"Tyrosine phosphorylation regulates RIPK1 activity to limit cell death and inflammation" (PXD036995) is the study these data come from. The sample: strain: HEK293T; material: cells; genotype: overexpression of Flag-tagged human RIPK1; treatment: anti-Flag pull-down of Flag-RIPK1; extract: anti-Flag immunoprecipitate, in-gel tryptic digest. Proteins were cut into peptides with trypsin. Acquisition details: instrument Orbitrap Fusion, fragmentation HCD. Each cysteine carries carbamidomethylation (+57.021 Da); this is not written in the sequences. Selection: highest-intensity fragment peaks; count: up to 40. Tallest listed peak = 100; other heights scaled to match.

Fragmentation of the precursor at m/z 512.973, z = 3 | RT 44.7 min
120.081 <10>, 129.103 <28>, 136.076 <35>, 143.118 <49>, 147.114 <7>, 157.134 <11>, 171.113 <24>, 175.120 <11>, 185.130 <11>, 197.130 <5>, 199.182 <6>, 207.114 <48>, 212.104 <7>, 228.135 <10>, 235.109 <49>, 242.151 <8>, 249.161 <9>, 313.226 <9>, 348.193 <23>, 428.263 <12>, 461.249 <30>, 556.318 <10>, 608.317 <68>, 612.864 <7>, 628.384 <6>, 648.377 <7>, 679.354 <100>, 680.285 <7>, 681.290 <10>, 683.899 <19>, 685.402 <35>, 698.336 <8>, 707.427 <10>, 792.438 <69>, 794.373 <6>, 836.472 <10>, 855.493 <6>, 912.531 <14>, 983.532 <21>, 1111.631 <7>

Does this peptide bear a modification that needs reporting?
The answer is no.

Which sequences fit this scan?
GLAAIKFEGAIYRK - firm

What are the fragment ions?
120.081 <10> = immonium F, 129.103 <28> = y1-H2O, 136.076 <35> = immonium Y, 143.118 <49> = a2, 147.114 <7> = y1, 157.134 <11> = unassigned, 171.113 <24> = b2, 175.120 <11> = unassigned, 185.130 <11> = unassigned, 197.130 <5> = unassigned, 199.182 <6> = unassigned, 207.114 <48> = unassigned, 212.104 <7> = unassigned, 228.135 <10> = unassigned, 235.109 <49> = unassigned, 242.151 <8> = b3, 249.161 <9> = unassigned, 313.226 <9> = int(AIK), 348.193 <23> = int(AIY), 428.263 <12> = unassigned, 461.249 <30> = unassigned, 556.318 <10> = y9++, 608.317 <68> = unassigned, 612.864 <7> = y10++, 628.384 <6> = unassigned, 648.377 <7> = y11++, 679.354 <100> = unassigned, 680.285 <7> = unassigned, 681.290 <10> = unassigned, 683.899 <19> = y12++, 685.402 <35> = unassigned, 698.336 <8> = unassigned, 707.427 <10> = y6, 792.438 <69> = unassigned, 794.373 <6> = unassigned, 836.472 <10> = y7, 855.493 <6> = unassigned, 912.531 <14> = unassigned, 983.532 <21> = y8, 1111.631 <7> = y9

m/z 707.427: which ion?
At m/z 707.427: y6, corresponding to the last 6 residues (GAIYRK), charge 1+.

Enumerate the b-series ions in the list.
b2 and b3.

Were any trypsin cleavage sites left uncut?
The count is 2, after K6 and R13.